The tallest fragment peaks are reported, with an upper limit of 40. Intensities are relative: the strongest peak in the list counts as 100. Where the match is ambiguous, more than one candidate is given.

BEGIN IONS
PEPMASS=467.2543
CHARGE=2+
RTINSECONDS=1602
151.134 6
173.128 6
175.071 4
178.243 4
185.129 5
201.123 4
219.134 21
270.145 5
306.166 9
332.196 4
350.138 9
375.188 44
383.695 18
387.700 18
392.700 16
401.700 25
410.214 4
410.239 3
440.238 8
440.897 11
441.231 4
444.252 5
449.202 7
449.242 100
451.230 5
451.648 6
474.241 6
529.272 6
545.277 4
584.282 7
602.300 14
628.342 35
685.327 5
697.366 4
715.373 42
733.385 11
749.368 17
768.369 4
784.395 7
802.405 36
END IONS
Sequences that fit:
* VTRSSPSSL: 99%
Modified residues: none | Formula: C38H68N12O15 | Monoisotopic mass: 932.4927 Da | Matched intensity: 36% | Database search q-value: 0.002 | Protein match: Ephrin type-B receptor 4 (EPHB4, P54760) | Precursor neutral mass: 932.494 Da
Assigned peaks: {"y2": 219.134, "y3": 306.166, "y7": 733.385, "b2": 201.123, "b4": 444.252, "b6": 628.342, "b7": 715.373, "b8": 802.405, "b7-H2O": 697.366, "b8-H2O": 784.395, "b8-H2O++": 392.700, "a2": 173.128}

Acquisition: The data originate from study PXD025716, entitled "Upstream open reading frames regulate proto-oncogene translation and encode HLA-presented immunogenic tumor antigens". Organism: Homo sapiens. Sample conditions: material: CD34-enriched hematopoietic progenitor cells from mobilized blood; clinical group: benign (no hematological malignancy); extract: HLA class I peptides (W6/32 immunoaffinity); method: nano-LC-MS/MS, Orbitrap Fusion Lumos, CID, positive. Take into account that no protease digestion was applied to these peptides. Dissociation method: CID.